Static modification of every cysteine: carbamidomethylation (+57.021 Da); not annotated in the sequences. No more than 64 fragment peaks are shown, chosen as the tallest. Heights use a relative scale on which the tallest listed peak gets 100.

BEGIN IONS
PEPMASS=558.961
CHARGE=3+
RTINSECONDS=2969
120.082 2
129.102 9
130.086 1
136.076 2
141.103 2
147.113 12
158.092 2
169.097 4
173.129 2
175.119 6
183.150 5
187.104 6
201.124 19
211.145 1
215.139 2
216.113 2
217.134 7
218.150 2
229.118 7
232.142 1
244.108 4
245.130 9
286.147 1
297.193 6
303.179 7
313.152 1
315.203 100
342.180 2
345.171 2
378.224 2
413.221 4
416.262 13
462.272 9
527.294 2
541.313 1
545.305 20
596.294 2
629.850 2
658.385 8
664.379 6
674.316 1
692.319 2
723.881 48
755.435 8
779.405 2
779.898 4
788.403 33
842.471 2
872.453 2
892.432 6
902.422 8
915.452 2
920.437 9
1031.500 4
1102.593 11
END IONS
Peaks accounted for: {"136.076": "imm(Y)", "158.092": "y1-NH3", "175.119": "y1", "183.150": "internal PL-CO", "201.124": "a2", "211.145": "internal PL", "229.118": "b2", "232.142": "y2", "286.147": "y3-NH3", "303.179": "y3", "345.171": "internal GMR", "378.224": "y7++", "416.262": "y4", "527.294": "y5-H2O", "545.305": "y5", "629.850": "y11++", "658.385": "y6", "723.881": "y13++", "755.435": "y7", "779.405": "y14-H2O++", "779.898": "y14-NH3++", "788.403": "y14++", "842.471": "y8", "892.432": "a8", "902.422": "b8-H2O", "920.437": "b8", "1102.593": "y10"}
First choice: VEGMRPYSPLELAGR 99%
PTMs: none; Molecular formula: C73H119N21O22S; Bond coverage: 12 of 14; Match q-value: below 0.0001; Residues whose order the peaks leave open: G3-M4, P6-Y7

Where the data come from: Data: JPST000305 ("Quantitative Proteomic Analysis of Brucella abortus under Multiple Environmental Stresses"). This one is from Brucella abortus. Sample details: strain: 104-M; material: cells. Protease used: trypsin. Acquired on Q Exactive.